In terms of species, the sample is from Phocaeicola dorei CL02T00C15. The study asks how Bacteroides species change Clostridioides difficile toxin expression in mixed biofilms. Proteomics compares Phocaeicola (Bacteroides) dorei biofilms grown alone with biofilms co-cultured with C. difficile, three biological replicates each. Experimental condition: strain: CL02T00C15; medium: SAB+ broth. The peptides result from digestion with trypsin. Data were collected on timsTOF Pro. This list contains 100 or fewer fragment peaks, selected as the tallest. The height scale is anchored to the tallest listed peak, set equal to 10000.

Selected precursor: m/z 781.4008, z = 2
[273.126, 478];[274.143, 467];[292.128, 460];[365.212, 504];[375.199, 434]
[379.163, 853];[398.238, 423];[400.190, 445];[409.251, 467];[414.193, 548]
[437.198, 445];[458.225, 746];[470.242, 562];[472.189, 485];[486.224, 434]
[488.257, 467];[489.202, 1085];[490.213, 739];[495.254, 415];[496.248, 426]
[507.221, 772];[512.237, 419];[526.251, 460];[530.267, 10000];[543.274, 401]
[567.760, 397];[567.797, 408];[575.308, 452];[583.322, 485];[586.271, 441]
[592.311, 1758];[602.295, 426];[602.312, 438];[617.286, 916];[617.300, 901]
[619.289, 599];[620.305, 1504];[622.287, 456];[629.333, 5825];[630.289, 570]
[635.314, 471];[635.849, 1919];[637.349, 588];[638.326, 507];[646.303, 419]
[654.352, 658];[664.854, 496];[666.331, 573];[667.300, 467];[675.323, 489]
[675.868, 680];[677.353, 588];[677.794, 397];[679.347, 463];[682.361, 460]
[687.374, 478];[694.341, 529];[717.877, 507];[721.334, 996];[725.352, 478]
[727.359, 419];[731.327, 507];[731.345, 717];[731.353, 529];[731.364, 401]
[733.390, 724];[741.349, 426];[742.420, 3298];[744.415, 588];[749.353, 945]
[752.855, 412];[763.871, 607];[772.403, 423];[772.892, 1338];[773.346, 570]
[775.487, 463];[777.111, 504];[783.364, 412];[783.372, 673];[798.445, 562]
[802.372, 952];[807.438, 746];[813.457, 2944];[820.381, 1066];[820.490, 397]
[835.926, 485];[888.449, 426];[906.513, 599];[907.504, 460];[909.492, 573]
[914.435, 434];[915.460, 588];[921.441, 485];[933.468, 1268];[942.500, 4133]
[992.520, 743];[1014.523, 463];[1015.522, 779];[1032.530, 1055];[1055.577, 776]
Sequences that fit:
1) SFGSQIEAIVPSGNR, 99%
Molecular formula: C67H108N20O23
Monoisotopic mass: 1560.7896 Da
Error: -1.6 ppm
Matched intensity: 55%
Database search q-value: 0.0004
Precursor neutral mass: 1560.787 Da
Annotated peaks: 292.128 (b3); 379.163 (b4); 458.225 (internal-SQIE); 489.202 (b5-H2O); 507.221 (b5); 530.267 (y5); 583.322 (y11-H2O²⁺); 592.311 (a6); 602.295 (b6-H2O); 620.305 (b6); 629.333 (y6); 635.849 (y12²⁺); 731.327 (b7-H2O); 742.420 (y7); 749.353 (b7); 772.403 (precursor-H2O²⁺); 772.892 (precursor-NH3²⁺); 802.372 (b8-H2O); 813.457 (y8); 820.381 (b8); 915.460 (b9-H2O); 933.468 (b9); 942.500 (y9); 1014.523 (b10-H2O); 1015.522 (b10-NH3); 1032.530 (b10); 1055.577 (y10)